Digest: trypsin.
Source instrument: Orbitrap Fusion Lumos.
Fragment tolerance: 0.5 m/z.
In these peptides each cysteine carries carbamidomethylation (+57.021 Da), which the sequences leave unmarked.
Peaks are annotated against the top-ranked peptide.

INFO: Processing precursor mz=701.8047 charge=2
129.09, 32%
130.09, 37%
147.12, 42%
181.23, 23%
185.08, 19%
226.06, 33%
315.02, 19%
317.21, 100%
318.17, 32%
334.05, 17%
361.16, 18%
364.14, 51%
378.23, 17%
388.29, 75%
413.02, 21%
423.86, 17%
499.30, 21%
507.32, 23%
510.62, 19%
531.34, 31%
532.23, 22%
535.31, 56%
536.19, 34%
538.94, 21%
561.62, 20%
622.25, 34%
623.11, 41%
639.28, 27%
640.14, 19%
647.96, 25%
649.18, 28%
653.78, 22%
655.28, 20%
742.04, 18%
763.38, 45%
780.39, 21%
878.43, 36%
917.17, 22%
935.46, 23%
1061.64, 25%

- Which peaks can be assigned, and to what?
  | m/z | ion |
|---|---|
| 317.21 | y3 |
| 388.29 | y4 |
| 535.31 | y5 |
| 763.38 | y7 |
| 147.12 | y1 |
| 623.11 | b6-NH3 |
| 130.09 | y1-NH3 |
| 878.43 | y8 |
| 226.06 | b2-H2O |
| 129.09 | y1-H2O |
| 531.34 | y11-H3PO4 2+ |
| 1061.64 | y11-H3PO4 |
| 935.46 | y9 |

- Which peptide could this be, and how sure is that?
  ENGS(+79.97)GDDLFAGLK
Match confidence: 99%
Also possible: n/a

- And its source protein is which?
  Eukaryotic translation initiation factor 2 subunit beta (SUI3, P09064), residues 37 to 49.

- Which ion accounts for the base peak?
  The identity of the m/z 317.21 peak is y3: the last 3 residues (GLK), charge 1+.

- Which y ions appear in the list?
  y1, y3, y4, y5, y7, y8 and y9.

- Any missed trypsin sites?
  No missed cleavages.